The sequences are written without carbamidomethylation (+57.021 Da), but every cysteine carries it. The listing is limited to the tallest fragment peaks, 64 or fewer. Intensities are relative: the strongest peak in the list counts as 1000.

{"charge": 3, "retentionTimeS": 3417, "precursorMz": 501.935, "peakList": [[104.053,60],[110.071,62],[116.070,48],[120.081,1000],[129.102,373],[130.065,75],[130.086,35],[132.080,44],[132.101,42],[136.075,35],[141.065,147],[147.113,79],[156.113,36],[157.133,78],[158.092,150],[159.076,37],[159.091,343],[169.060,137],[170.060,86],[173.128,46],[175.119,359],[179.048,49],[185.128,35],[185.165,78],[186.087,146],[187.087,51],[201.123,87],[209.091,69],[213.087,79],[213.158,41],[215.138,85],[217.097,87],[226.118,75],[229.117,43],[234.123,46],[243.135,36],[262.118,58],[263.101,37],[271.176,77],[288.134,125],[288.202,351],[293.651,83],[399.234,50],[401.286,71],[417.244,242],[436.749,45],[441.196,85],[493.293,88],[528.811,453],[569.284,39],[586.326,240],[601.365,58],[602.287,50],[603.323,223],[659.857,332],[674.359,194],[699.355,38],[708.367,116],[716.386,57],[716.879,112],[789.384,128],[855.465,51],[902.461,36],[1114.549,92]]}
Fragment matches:
y1 +R 175.119
y2 +L 288.202
y3 +I 401.286
y5 +AE 601.365
y6 +D 716.386
y7^2 +R 436.749
y8^2 +I 493.293
y9^2 +A 528.811
y10^2 +D 586.326
y11^2 +F 659.857
y12^2 +N 716.879
b2 +AN 186.087
y2-NH3 271.176
y7-NH3 855.465
y12-NH3^2 708.367
b2-NH3 169.060
a2 158.092
int(AI-CO) 157.133
int(AI) 185.128
int(EI-CO) 215.138
int(NF-CO) 234.123
int(EI) 243.135
int(NF) 262.118
int(FD) 263.101
imm(F) 120.081
Suggested sequence: ANFDAIRDAEILR, 99%
Formula: C65H106N20O21; Matched intensity: 54%; Taxon: Homo sapiens; Neutral mass: 1502.783 Da; Order not fixed by the main ion series: A9-E10

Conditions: Biological source: Homo sapiens. Fragmented using HCD.